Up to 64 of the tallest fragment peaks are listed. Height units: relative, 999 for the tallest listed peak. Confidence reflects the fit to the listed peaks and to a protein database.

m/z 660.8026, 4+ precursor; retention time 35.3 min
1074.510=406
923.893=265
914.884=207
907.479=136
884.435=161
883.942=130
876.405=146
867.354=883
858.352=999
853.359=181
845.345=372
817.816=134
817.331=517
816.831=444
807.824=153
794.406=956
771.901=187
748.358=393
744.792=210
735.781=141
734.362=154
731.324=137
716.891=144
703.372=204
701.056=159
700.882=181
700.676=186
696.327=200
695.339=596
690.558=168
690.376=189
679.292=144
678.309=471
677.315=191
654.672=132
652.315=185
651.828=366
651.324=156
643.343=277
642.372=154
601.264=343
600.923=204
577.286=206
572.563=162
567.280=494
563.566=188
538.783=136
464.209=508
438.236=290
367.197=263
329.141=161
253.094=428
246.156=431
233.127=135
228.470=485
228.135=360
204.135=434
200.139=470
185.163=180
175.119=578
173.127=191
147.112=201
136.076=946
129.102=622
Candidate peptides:
- HDKDMEEDRASSSSGTIVQEAYGK (0.90)
Molecular formula: C107H170N32O44S
Theoretical neutral mass: 2639.1769 Da
Precursor error: +1.6 ppm
Explained intensity: 54%
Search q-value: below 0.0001
Protein: Nesprin-2 (SYNE2, Q8WXH0)
Protein's organism: Homo sapiens
Order not shown by the fragments: H1-D2, K3-S13, S14-G15
Assigned peaks: y1-H2O+ 129.10, immonium Y 136.08, y1+ 147.11, int(VQ-CO) 200.14, y2+ 204.14, int(VQ) 228.14, b2+ 253.09, y3+ 367.20, y4+ 438.24, y5+ 567.28, y6-H2O+ 677.32, y6-NH3+ 678.31, y6+ 695.34, y15-NH3++ 734.36, b13++ 744.79, y7+ 794.41, b15-H2O++ 807.82, b15++ 816.83, b15++ isotope 817.33, b16-H2O++ 858.35, b16++ 867.35, y8+ 907.48, b17-H2O++ 914.88, b17++ 923.89

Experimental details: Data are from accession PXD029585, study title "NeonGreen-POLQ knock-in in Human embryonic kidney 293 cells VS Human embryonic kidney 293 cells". The sample derives from Homo sapiens. The protease used was trypsin. Which instrument and fragmentation? Orbitrap Exploris 480 and HCD.